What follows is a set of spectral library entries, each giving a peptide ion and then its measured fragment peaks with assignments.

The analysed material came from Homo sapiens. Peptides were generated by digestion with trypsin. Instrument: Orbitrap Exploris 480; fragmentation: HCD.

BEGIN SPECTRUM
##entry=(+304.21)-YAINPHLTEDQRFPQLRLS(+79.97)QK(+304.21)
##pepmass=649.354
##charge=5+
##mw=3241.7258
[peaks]
    110.071 = 419 imm. H
    120.081 = 92 imm. F
    136.076 = 67 imm. Y
    159.092 = 66
    166.061 = 94
    207.124 = 182 internal-PH-CO
    230.170 = 69
    235.119 = 274 internal-PH
    251.151 = 68 internal-HL
    305.215 = 175 cleaved tag
    383.727 = 70
    388.288 = 131
    440.284 = 70 a1
    451.320 = 383 y1
    468.278 = 400 b1
    478.271 = 76
    486.782 = 148
    487.284 = 160
    492.269 = 90 b6-NH3++
    500.781 = 117 b6++
    539.315 = 999 b2
    557.004 = 91
    557.325 = 136 b7++
    563.008 = 607
    569.012 = 112
    571.574 = 81
    579.380 = 78 y2
    595.666 = 125 y11+++
    595.837 = 91
    596.001 = 171 y11+++ M+1
    596.268 = 67
    626.356 = 79
    628.393 = 112 y8-H3PO4++
    629.958 = 67
    652.400 = 555 b3
    678.049 = 114
    678.380 = 305
    693.320 = 90 internal-PHLTED
    701.932 = 91 y9-H3PO4++
    711.045 = 78
    715.741 = 240
    716.076 = 436
    721.746 = 86
    729.877 = 177 b10++
    748.410 = 80
    748.735 = 86
    755.932 = 69
    756.087 = 86
    761.424 = 161
    763.939 = 166
    766.443 = 966 b4
    793.780 = 207
    794.113 = 432
    799.782 = 64
    800.114 = 127
    826.771 = 87
    832.131 = 64
    835.783 = 67
    893.837 = 86
    936.509 = 85
    996.053 = 73
    1065.093 = 72
    1110.098 = 91
    1113.614 = 71
END SPECTRUM
Match probability: 98%

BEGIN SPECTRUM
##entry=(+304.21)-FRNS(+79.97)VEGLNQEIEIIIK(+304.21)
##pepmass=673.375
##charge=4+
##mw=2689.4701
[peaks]
    110.072 = 76
    112.076 = 48
    120.081 = 57 imm. F
    197.129 = 60
    199.181 = 66
    215.139 = 89 internal-EI-CO
    230.171 = 65
    243.134 = 112 internal-EI
    305.215 = 47 cleaved tag
    379.737 = 43
    388.288 = 41
    400.260 = 63
    407.256 = 41
    431.766 = 41
    445.762 = 124 b5-H3PO4++
    446.780 = 46
    450.317 = 46
    451.320 = 892 y1
    510.281 = 54 b6-H3PO4++
    538.796 = 45 b7-H3PO4++
    540.349 = 104
    547.343 = 40
    553.934 = 54
    559.272 = 169 b6++
    563.401 = 54
    564.404 = 999 y2
    578.776 = 64 b7-H2O++
    587.783 = 316 b7++
    588.369 = 60
    595.338 = 104 b8-H3PO4++
    605.379 = 41
    626.393 = 39
    630.328 = 126
    644.325 = 311 b8++
    652.359 = 101 b9-H3PO4++
    661.366 = 64
    677.488 = 363 y3
    678.841 = 41
    700.847 = 53
    701.345 = 365 b9++
    709.860 = 66
    716.388 = 188 b10-H3PO4++
    725.392 = 57
    751.380 = 68
    756.863 = 80 b10-NH3++
    765.376 = 375 b10++
    766.915 = 53
    772.392 = 51
    780.908 = 360 b11-H3PO4++
    789.914 = 85
    790.571 = 56 y4
    791.453 = 68 b4-H3PO4
    815.901 = 108
    821.379 = 140 b11-NH3++
    829.897 = 667 b11++
    837.454 = 99 b12-H3PO4++
    864.430 = 44
    886.440 = 189 b12++
    887.973 = 42
    890.519 = 59 b5-H3PO4
    901.973 = 217 b13-H3PO4++
    919.618 = 68 y5
    942.454 = 65 b13-NH3++
    950.961 = 279 b13++
END SPECTRUM
Match probability: 99%

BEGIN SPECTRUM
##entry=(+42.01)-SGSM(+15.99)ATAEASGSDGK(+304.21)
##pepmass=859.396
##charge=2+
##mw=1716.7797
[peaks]
    136.062 = 114
    219.080 = 90 internal-M(+15.99)A
    230.170 = 167
    232.177 = 118
    235.076 = 82 internal-SM(+15.99)
    256.092 = 307 b3-H2O
    274.103 = 113 b3
    276.217 = 79
    305.214 = 249 cleaved tag
    320.128 = 81 internal-M(+15.99)AT
    330.061 = 89
    367.106 = 93
    385.118 = 241
    388.254 = 99
    388.287 = 98
    403.129 = 696 b4-H2O
    410.167 = 81
    421.138 = 334 b4
    446.171 = 98
    451.319 = 304 y1
    456.151 = 98
    474.166 = 174 b5-H2O
    491.768 = 154
    492.177 = 255 b5
    493.206 = 88
    508.341 = 839 y2
    511.213 = 101
    530.215 = 540
    538.352 = 206
    539.193 = 104
    541.301 = 126
    557.203 = 270
    575.211 = 483 b6-H2O
    593.224 = 195 b6
    618.257 = 137
    623.369 = 274 y3
    646.250 = 364 b7-H2O
    667.394 = 104
    710.401 = 192 y4
    761.321 = 154
    767.419 = 520 y5
    769.407 = 179
    778.408 = 999
    787.411 = 324
    796.433 = 74
    810.409 = 366
    819.420 = 149
    827.400 = 223 p-CH4SO++
    854.453 = 703 y6
    925.488 = 705 y7
    1018.465 = 74
    1036.530 = 142 y8-H2O
    1054.536 = 331 y8
    1085.768 = 75
    1099.542 = 140
    1125.572 = 283 y9
    1168.570 = 77
    1194.543 = 157
    1279.635 = 85 y11-H2O
    1326.661 = 119
    1394.677 = 117
    1395.680 = 158
    1398.692 = 246
    1400.682 = 417
END SPECTRUM
Match probability: 99%

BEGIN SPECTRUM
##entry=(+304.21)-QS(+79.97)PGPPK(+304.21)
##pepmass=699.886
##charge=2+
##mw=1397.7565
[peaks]
    110.071 = 216
    175.119 = 317
    230.170 = 254
    232.177 = 80
    233.181 = 121
    305.214 = 220 cleaved tag
    323.224 = 62
    388.288 = 93
    405.279 = 70 a1
    425.263 = 105
    433.273 = 274 b1
    440.283 = 67
    451.320 = 314 y1
    498.231 = 75
    502.295 = 577 b2-H3PO4
    507.734 = 57
    508.343 = 79
    520.307 = 156
    548.372 = 222 y2
    580.273 = 80
    586.311 = 79
    595.375 = 68
    597.315 = 287
    610.324 = 65
    617.868 = 96
    618.872 = 197
    619.327 = 387
    626.873 = 64
    627.877 = 218
    628.335 = 89
    629.313 = 73
    639.362 = 59
    642.324 = 64
    642.820 = 71
    645.427 = 530 y3
    649.416 = 156
    650.903 = 628 p-H3PO4++
    651.333 = 999
    653.374 = 83
    656.371 = 134 b4-H3PO4
    659.905 = 345
    660.340 = 317
    667.858 = 76
    674.380 = 60
    702.448 = 162 y4
    722.395 = 152
    799.500 = 508 y5
    877.409 = 87
    1032.486 = 101
    1038.509 = 59
    1075.600 = 85
    1079.609 = 100
    1123.638 = 59
    1129.516 = 67
    1139.654 = 152
    1140.520 = 115
    1140.661 = 343
    1141.513 = 133
    1143.524 = 76
    1144.543 = 117
    1145.546 = 143
    1145.682 = 60
    1146.541 = 204
    1158.656 = 98
END SPECTRUM
Match probability: 99%